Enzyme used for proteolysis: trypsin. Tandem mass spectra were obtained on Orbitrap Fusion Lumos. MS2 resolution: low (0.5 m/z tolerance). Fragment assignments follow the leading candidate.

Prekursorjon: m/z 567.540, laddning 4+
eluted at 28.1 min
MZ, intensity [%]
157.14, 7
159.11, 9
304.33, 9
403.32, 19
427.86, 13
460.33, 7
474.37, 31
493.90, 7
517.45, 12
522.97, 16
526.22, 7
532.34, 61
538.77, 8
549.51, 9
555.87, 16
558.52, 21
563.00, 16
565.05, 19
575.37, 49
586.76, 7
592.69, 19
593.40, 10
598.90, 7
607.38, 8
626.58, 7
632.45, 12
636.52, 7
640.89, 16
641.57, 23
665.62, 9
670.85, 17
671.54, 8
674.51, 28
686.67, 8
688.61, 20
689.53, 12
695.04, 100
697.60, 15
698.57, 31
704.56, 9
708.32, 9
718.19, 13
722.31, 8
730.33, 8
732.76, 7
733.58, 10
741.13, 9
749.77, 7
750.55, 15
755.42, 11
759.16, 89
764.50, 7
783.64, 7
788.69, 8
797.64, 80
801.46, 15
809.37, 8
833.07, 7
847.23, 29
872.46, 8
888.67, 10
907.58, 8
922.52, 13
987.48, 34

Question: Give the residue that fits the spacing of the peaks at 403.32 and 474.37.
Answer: The residue matching the gap of 71.05 is alanine (A), residue mass 71.04.

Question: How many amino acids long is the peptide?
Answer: Length: 20 residues.

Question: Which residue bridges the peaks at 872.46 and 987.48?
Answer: Here the gap is 115.02, a match for aspartate (D) with its residue mass of 115.03.

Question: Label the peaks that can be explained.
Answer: 304.33 (y2 +ER) | 403.32 (y3 +V) | 474.37 (y4 +A) | 575.37 (y5 +T) | 674.51 (y6 +V) | 640.89 (y11++) | 698.57 (y12++ +D) | 670.85 (y17+++) | 718.19 (y19+++ +AA) | 872.46 (b8) | 987.48 (b9 +D) | 697.60 (b12++ +LRH) | 797.64 (b14++ +AE) | 532.34 (b14+++) | 847.23 (b15++ +V) | 157.14 (y1-H2O) | 888.67 (b16-H2O++) | 159.11 (a2) | 427.86 (y11+++ or b8-H2O++)

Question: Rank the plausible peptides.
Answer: DAADRETLDLRHAEVTAVER
Match probability: 99%

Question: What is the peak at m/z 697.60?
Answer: The annotation at m/z 697.60 is b12++, which stands for the first 12 residues (DAADRETLDLRH), charge 2+.

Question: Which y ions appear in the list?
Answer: y2, y3, y4, y5, y6, y11, y12, y17 and y19.

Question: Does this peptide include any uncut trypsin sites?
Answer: Missed sites: 2, after R5 and R11.

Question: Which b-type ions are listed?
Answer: b8, b9, b12, b14 and b15.